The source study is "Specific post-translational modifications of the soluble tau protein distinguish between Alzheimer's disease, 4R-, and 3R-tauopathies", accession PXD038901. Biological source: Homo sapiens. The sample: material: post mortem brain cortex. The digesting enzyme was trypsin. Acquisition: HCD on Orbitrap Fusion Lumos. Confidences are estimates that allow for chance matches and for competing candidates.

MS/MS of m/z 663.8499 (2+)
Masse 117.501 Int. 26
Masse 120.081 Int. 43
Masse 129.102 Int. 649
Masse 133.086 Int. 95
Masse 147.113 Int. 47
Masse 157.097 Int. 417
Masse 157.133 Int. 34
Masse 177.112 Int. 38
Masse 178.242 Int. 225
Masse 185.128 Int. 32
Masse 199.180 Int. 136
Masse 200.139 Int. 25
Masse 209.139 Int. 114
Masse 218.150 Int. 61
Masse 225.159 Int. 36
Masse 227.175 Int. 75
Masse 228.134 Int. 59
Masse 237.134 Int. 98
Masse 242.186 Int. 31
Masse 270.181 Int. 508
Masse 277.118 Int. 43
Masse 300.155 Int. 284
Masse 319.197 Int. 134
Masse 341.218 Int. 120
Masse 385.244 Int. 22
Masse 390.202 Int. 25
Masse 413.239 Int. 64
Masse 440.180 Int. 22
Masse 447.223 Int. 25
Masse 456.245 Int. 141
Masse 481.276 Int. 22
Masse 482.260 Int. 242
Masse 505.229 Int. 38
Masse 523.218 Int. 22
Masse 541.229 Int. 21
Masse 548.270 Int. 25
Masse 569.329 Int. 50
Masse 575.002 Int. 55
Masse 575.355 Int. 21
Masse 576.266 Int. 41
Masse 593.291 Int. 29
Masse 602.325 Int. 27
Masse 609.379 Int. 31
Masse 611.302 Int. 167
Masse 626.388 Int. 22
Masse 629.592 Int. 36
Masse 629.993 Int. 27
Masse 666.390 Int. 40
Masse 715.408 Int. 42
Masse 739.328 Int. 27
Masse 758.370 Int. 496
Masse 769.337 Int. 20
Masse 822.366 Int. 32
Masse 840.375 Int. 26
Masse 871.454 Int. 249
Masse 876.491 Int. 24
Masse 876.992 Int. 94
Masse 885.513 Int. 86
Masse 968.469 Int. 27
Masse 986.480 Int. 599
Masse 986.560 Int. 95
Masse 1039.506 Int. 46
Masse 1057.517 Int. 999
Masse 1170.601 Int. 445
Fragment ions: [(147.113, "y1"), (218.150, "y2"), (319.197, "y3"), (482.260, "y4"), (611.302, "y5"), (758.370, "y6"), (871.454, "y7"), (986.480, "y8"), (1057.517, "y9"), (1170.601, "y10"), (157.097, "b1"), (270.181, "b2"), (341.218, "b3"), (456.245, "b4"), (569.329, "b5"), (200.139, "y2-H2O"), (593.291, "y5-H2O"), (968.469, "y8-H2O"), (1039.506, "y9-H2O"), (129.102, "a1"), (242.186, "a2"), (157.133, "int IA-CO"), (185.128, "int IA"), (277.118, "int FE"), (300.155, "int IAD"), (390.202, "int IFE"), (413.239, "int IADI"), (440.180, "int FEY"), (447.223, "int ADIF"), (505.229, "int DIFE"), (541.229, "int FEYT"), (120.081, "imm(F)")]
Proposed peptide: [Carbamyl]-IIADIFEYTAK
Est. probability: 85%
PTMs: carbamylation on the N-terminus
Chemical formula: C62H95N13O19
Calculated monoisotopic mass: 1325.6867 Da
Error: -1.1 ppm
Intensity explained: 78%
Bonds covered: 10 of 10
Source protein: Methylmalonyl-CoA mutase, mitochondrial (MMUT, P22033)
Location: 241-251
Organism: Homo sapiens
Measured neutral mass: 1325.685 Da
Residues whose order the peaks leave open: none